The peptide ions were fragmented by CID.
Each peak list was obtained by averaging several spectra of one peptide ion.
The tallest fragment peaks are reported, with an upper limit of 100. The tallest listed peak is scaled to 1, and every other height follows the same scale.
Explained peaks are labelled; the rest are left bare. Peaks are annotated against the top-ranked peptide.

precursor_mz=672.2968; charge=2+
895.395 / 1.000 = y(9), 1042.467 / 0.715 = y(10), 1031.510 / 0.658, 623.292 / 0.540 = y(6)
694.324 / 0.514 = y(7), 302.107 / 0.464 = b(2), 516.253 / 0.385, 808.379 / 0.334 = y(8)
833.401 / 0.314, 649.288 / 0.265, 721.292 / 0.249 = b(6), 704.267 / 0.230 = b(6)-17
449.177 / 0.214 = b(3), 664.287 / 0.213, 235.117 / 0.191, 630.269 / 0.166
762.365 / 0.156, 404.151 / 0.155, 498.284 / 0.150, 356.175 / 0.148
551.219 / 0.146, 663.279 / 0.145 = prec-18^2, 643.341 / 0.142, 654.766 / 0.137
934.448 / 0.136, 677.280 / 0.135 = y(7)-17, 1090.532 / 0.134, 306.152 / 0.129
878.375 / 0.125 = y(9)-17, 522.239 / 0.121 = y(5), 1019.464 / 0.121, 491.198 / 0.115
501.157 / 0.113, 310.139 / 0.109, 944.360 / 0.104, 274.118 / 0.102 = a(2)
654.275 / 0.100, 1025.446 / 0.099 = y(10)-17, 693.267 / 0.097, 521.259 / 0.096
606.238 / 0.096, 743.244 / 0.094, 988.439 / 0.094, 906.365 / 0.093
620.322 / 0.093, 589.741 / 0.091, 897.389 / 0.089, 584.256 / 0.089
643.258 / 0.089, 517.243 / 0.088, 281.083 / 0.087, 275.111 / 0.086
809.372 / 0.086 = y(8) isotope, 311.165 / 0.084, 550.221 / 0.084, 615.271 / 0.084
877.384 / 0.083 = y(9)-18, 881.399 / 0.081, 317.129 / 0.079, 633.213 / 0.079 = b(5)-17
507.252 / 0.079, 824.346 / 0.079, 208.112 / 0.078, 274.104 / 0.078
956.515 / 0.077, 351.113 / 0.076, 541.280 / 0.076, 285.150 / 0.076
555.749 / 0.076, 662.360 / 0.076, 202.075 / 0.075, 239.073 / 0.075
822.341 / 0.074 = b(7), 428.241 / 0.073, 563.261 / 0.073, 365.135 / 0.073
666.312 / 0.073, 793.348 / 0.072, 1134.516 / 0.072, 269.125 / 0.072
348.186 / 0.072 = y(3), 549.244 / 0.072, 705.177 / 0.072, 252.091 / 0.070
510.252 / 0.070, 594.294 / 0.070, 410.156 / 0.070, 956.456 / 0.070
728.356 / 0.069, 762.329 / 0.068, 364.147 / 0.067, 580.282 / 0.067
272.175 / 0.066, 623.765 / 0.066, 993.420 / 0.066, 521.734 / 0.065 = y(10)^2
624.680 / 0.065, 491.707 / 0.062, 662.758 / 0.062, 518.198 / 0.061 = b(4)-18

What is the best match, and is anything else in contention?
DWFSNATSSSNK - 99%

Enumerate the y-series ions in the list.
y3, y5, y6, y7, y8, y9 and y10.

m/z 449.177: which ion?
The ion observed at m/z 449.177 is b(3). It represents the first 3 residues (DWF), charge 1+.

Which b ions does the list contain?
b2, b3, b6 and b7.

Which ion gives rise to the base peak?
The ion observed at m/z 895.395 is y(9). It represents the last 9 residues (SNATSSSNK), charge 1+.